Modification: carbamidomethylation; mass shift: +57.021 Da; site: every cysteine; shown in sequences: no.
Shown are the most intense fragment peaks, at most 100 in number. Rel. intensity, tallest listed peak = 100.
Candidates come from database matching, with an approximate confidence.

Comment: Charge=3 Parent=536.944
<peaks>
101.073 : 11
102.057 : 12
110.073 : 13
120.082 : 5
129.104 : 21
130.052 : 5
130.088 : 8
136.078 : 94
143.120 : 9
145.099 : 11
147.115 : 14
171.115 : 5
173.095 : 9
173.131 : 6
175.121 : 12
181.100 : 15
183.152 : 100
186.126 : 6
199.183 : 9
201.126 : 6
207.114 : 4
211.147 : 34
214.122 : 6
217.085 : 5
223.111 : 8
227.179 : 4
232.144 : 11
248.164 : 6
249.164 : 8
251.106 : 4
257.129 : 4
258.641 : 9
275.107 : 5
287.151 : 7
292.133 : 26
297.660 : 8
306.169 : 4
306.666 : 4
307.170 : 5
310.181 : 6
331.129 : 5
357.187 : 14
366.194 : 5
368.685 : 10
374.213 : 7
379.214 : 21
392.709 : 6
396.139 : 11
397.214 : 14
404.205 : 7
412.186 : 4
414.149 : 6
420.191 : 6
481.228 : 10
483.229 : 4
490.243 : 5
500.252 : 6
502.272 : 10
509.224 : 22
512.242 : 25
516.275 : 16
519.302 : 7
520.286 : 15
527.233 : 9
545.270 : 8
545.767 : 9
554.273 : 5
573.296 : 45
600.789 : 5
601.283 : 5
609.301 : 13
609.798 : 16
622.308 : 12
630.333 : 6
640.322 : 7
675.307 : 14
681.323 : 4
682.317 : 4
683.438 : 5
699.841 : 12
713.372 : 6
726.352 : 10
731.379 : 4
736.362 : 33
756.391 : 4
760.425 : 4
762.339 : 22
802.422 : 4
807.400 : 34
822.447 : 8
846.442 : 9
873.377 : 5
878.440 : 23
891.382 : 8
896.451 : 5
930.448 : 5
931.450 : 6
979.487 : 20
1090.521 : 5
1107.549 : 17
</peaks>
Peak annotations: 101.073 (immonium Q), 110.073 (immonium H), 120.082 (immonium F), 136.078 (immonium Y), 145.099 (int(TA-CO)), 173.095 (int(TA)), 175.121 (y1), 183.152 (a2), 211.147 (b2), 232.144 (y2), 257.129 (int(QQ)), 258.641 (y4++), 287.151 (y5++), 292.133 (int(YQ)), 368.685 (y6++), 374.213 (b3), 379.214 (y3), 404.205 (y7++), 420.191 (int(YQQ)), 490.243 (y9++), 502.272 (b4), 516.275 (y4), 545.270 (y10-H2O++), 545.767 (y10-NH3++), 554.273 (y10++), 573.296 (y5), 609.301 (y11-H2O++), 609.798 (y11-NH3++), 630.333 (b5), 699.841 (y12++), 713.372 (b6-H2O), 731.379 (b6), 736.362 (y6), 802.422 (b7), 807.400 (y7), 878.440 (y8), 979.487 (y9), 1090.521 (y10-NH3), 1107.549 (y10)
Proposed peptide: PIYQQTAAYGHFGR [0.99]
Mods: none
Chemical formula: C74H105N21O20
Calculated mass: 1607.7845 Da
Explained intensity: 58%
Residues the ladder does not order: P1-I2

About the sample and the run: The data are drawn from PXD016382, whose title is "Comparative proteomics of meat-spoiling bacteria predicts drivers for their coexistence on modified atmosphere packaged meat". The sample: material: bacterial cells; medium: meat simulation medium; time: exponential growth phase. The digestion used trypsin. Acquisition details: instrument Q Exactive HF-X, fragmentation HCD.